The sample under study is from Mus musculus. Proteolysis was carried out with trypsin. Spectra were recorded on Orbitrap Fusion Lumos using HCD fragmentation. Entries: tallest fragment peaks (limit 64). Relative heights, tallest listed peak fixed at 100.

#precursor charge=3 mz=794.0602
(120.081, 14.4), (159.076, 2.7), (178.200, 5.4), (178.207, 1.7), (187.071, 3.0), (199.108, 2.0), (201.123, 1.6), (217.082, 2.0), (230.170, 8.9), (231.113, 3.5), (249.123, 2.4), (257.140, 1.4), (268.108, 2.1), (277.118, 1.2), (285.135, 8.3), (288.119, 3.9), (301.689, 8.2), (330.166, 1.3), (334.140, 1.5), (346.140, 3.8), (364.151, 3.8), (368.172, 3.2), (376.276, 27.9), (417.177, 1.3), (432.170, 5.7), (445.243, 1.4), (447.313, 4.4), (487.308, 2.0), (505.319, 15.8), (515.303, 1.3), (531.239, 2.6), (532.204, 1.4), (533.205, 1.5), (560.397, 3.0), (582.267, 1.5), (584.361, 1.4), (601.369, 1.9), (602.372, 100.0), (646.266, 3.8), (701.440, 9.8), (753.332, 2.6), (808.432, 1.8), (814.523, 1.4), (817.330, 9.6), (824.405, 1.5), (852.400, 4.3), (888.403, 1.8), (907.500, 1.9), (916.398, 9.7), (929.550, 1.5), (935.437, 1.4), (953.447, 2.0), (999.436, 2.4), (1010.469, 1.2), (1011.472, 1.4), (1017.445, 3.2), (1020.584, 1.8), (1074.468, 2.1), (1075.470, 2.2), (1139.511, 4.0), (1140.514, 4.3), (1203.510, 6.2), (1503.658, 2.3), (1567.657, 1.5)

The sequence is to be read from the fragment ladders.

At charge 3+, a precursor m/z of 794.0602 gives a neutral mass of 2379.159 Da.

y series (read from the C-terminus; start 19.018, water plus a proton):
y1 376.276: +357.258 = K(+229.16)
y2 505.319: +129.043 = E
y3 602.372: +97.053 = P
y4 701.440: +99.068 = V
y5 814.523: +113.083 = L/I
y6 929.550: +115.027 = D
Gap from the last y ion to MH+: 1450.62 = a gap that this step does not resolve

b series, read from the N-terminus, starting from a proton (1.007):
b2 285.135: +284.128 = possibly F + H (order not shown)
b3 432.170: +147.035 = M(+15.99)
b4 531.239: +99.069 = V
b5 646.266: +115.027 = D
b7 817.330: +171.064 = possibly G + N (order not shown)
b8 916.398: +99.068 = V
b9 1017.445: +101.047 = T
b10 1074.468: +57.023 = G
b11 1203.510: +129.042 = E

From b 1203.510, y 929.550 and the neutral mass: 248.11 = possibly F + T (order not shown)

Together the steps give <284.128>M[Oxidation]VD<171.064>VTGE<248.11>DLVPEK[TMT6plex], with each open stretch written as its mass. Read L as L or I.

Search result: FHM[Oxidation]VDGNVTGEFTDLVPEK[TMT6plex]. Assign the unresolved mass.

Gap 284.128 -> FH (284.127)
Gap 171.064 -> GN (171.064)
Gap 248.11 -> FT (248.116)
Total: 2379.162 Da calculated, 2379.159 Da from the precursor.

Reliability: 0.99
Fragment annotation: 120.081 [F immonium]; 159.076 [internal TG]; 187.071 [internal GE]; 201.123 [internal VT]; 217.082 [internal TD]; 230.170 [tag ion]; 231.113 [internal FT-H2O]; 249.123 [internal FT]; 257.140 [a2]; 277.118 [internal EF]; 285.135 [b2]; 288.119 [internal TGE]; 301.689 [y3^2+]; 330.166 [internal TDL]; 334.140 [internal GEF]; 346.140 [internal FTD-H2O]; 364.151 [internal FTD]; 368.172 [b3-CH4SO]; 376.276 [y1]; 432.170 [b3]; 487.308 [y2-H2O]; 505.319 [y2]; 531.239 [b4]; 582.267 [b5-CH4SO]; 584.361 [y3-H2O]; 602.372 [y3]; 646.266 [b5]; 701.440 [y4]; 753.332 [b7-CH4SO]; 814.523 [y5]; 817.330 [b7]; 852.400 [b8-CH4SO]; 888.403 [a8]; 916.398 [b8]; 929.550 [y6]; 953.447 [b9-CH4SO]; 999.436 [b9-H2O]; 1010.469 [b10-CH4SO]; 1011.472 [b10-CH4SO 13C]; 1017.445 [b9]; 1074.468 [b10]; 1075.470 [b10 13C]; 1139.511 [b11-CH4SO]; 1140.514 [b11-CH4SO 13C]; 1203.510 [b11]